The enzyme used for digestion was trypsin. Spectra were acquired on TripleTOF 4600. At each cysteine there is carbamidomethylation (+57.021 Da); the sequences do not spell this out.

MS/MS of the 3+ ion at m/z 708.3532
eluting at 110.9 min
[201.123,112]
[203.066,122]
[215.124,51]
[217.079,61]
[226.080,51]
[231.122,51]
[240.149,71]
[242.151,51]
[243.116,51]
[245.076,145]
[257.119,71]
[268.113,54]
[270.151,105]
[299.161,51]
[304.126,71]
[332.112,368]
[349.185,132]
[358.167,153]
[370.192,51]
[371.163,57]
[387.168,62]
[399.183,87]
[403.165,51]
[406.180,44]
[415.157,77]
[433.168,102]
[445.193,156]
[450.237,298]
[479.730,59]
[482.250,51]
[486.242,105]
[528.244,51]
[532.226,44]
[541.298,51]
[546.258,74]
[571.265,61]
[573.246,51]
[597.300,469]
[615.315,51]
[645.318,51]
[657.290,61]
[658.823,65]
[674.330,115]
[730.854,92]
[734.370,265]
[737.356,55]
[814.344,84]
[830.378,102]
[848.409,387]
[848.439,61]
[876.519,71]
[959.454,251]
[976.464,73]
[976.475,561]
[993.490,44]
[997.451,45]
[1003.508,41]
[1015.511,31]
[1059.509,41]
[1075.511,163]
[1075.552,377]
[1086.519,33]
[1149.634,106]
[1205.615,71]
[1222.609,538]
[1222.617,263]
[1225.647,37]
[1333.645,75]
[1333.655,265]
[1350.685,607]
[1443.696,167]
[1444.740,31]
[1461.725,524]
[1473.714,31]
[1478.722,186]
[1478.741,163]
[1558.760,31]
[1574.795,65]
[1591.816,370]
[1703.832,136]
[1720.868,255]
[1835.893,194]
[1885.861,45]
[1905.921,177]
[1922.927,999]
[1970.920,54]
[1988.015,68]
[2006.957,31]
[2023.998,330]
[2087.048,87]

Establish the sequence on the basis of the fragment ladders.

In neutral form, the 3+ precursor at m/z 708.3532 has a mass of 2122.038 Da.

y series, C-terminal end first, starting from the mass of water plus a proton (19.018):
y(n) 349.185: +330.167 = a stretch that the mass alone does not identify
y(n) 450.237: +101.052 = T
y(n) 597.300: +147.063 = F
y(n) 734.370: +137.070 = H
y(n) 848.409: +114.039 = N
y(n) 976.464: +128.055 = Q
y(n) 1222.609: +246.145 = a gap, perhaps F + V
y(n) 1350.685: +128.076 = Q
y(n) 1591.816: +241.131 = a gap, perhaps L/I + Q
y(n) 1720.868: +129.052 = E
y(n) 1835.893: +115.025 = D
y(n) 1922.927: +87.034 = S
Subtracting the last y ion from MH+: 200.12 = a gap, perhaps L/I + S, or T + V

From the N-terminus, the b series, with one proton (1.007) as its origin:
b2 201.123: +200.116 = a gap, perhaps L/I + S, or T + V
b(n) 532.226: +331.103 = a stretch that the mass alone does not identify
b(n) 645.318: +113.092 = L/I

Across the two ladders, b 645.318 to the complement of y 1350.685: 128.05 = Q

The steps fix [200.116]SDELQQ[246.145]QNHFT[330.167], where a mass stands for residues that they leave open. L is written for L/I.

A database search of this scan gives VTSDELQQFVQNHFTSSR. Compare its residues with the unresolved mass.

200.116 = VT (calculated 200.116)
246.145 = FV (calculated 246.137)
330.167 = SSR (calculated 330.165)
Its calculated mass is 2122.008 Da, and the precursor gives 2122.038.

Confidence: 0.99
Fragment matches:
201.12	b_2
270.15	b_3-H2O
299.16	y_5²⁺
332.11	SDE internal
349.19	y_3
358.17	DEL internal
399.18	NHF internal
450.24	y_4
479.73	y_8-H2O²⁺
532.23	b_5
597.30	y_5
645.32	b_6
730.85	y_12-H2O²⁺
734.37	y_6
830.38	y_7-H2O
848.41	y_7
959.45	y_8-NH3
976.46	y_8
1075.51	y_9
1222.61	y_10
1333.65	y_11-NH3
1350.69	y_11
1461.73	y_12-NH3
1478.72	y_12
1574.80	y_13-NH3
1591.82	y_13
1703.83	y_14-NH3
1720.87	y_14
1835.89	y_15
1905.92	y_16-NH3
1922.93	y_16
2006.96	y_17-NH3
2024.00	y_17